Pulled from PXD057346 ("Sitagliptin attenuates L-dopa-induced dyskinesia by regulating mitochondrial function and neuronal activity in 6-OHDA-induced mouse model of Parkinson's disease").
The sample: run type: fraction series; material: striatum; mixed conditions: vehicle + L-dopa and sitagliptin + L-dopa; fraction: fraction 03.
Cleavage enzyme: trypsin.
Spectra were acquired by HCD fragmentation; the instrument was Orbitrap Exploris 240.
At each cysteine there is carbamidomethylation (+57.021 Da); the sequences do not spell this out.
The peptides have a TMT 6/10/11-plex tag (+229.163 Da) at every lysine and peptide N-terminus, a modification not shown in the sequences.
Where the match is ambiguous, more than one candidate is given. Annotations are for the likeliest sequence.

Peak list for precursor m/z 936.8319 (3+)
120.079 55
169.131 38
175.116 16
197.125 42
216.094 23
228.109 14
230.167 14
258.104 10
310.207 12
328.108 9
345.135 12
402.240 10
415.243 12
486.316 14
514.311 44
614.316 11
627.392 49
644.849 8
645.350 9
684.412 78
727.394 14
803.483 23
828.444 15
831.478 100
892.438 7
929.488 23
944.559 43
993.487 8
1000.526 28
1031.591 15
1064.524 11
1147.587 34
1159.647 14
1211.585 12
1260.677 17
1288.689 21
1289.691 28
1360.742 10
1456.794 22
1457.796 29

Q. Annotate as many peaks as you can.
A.
F immonium: 120.079
internal PV-CO: 169.131
y1: 175.116
internal PV: 197.125
internal SQ: 216.094
intact tag: 230.167
internal QE: 258.104
internal PVL: 310.207
internal SQE: 345.135
y3: 402.240
b2: 415.243
a3: 486.316
b3: 514.311
y5-CH4SO: 614.316
b4: 627.392
b5: 684.412
y6-CH4SO: 727.394
a6: 803.483
y7-CH4SO: 828.444
b6: 831.478
y7: 892.438
y8-CH4SO: 929.488
b7: 944.559
y8: 993.487
y9-CH4SO: 1000.526
b8: 1031.591
y9: 1064.524
y10-CH4SO: 1147.587
b9: 1159.647
y10: 1211.585
y11-CH4SO: 1260.677
b10: 1288.689
b10 isotope: 1289.691
y13-CH4SO: 1456.794
y13-CH4SO isotope: 1457.796

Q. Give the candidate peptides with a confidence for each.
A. GQVIGFISQEPVLFATTIM[+15.9949]ENIR, probability 0.99

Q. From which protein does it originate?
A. Mitochondrial potassium channel ATP-binding subunit (Abcb8, Q9CXJ4), residues 530 to 552.

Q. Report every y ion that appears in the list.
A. y1, y3, y7, y8, y9 and y10.

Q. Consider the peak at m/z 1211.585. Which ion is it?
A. m/z 1211.585 is assigned as y10, that is, the last 10 residues (FATTIMENIR), charge 1+.